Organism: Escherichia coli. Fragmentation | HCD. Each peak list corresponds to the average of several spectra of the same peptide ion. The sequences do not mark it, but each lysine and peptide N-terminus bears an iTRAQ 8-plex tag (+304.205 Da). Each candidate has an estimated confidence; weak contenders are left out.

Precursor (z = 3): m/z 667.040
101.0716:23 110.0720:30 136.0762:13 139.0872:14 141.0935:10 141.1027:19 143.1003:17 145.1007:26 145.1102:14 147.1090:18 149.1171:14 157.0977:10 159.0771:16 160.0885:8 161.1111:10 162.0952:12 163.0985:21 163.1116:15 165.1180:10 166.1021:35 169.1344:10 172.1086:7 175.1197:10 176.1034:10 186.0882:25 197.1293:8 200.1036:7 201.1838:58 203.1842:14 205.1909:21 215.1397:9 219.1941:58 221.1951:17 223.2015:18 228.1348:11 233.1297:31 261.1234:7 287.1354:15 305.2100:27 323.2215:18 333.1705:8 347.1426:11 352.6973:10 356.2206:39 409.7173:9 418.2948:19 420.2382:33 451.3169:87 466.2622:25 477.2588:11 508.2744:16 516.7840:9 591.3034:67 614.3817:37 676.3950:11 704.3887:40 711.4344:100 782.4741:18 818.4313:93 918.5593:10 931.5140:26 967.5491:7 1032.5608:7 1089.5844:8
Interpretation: DGNLNLTGQAPYK
Chance of being right: 0.99
Modified residues: only the fixed ones | Elemental formula: C74[13C]14H143N23[15N]2O27 | Theoretical neutral mass: 1998.0996 Da | Taxon: Escherichia coli | Residues the ladder does not order: none
Peak labels: 451.3169 y_1, 614.3817 y_2, 711.4344 y_3, 356.2206 y_3++, 782.4741 y_4, 967.5491 y_6, 420.2382 b_1, 477.2588 b_2, 591.3034 b_3, 704.3887 b_4, 818.4313 b_5, 931.5140 b_6, 1032.5608 b_7, 1089.5844 b_8, 676.3950 a_4, 159.0771 int(TG), 172.1086 int(QA-CO), 186.0882 int(GQ), 197.1293 int(LT-H2O), 200.1036 int(QA), 215.1397 int(LT), 228.1348 int(NL), 233.1297 int(PY-CO), 261.1234 int(PY), 287.1354 int(TGQ), 101.0716 immonium Q, 136.0762 immonium Y, 305.2100 whole tag